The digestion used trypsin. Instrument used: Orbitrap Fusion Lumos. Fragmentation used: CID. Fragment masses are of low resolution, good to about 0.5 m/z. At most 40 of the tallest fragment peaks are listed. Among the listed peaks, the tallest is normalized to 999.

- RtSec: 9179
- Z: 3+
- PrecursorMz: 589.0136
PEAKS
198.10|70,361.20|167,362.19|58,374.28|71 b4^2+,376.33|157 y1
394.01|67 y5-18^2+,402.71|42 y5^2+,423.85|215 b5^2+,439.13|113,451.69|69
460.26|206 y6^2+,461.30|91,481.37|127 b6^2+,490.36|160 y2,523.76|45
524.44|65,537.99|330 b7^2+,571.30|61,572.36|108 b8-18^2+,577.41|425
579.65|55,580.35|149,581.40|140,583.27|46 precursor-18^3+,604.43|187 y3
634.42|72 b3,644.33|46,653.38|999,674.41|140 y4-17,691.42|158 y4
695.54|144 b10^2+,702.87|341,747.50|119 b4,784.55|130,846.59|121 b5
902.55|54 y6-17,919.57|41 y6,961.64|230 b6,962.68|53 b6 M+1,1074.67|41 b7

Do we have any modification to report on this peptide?
Yes; a TMT 6/10/11-plex tag on the N-terminus and a TMT 6/10/11-plex tag on K11.

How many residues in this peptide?
It has 11 residues.

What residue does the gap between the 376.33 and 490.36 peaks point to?
With a residue mass of 114.04, asparagine (N) matches the gap of 114.03.

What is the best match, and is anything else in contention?
[+229.1629]-YLQLVDLSNNK[+229.1629]
Reliability: 99%

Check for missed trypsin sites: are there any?
None.

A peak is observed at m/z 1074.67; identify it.
m/z 1074.67 is labelled b7, which refers to the first 7 residues (YLQLVDL), charge 1+.

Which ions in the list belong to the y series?
y1, y2, y3, y4, y5 and y6.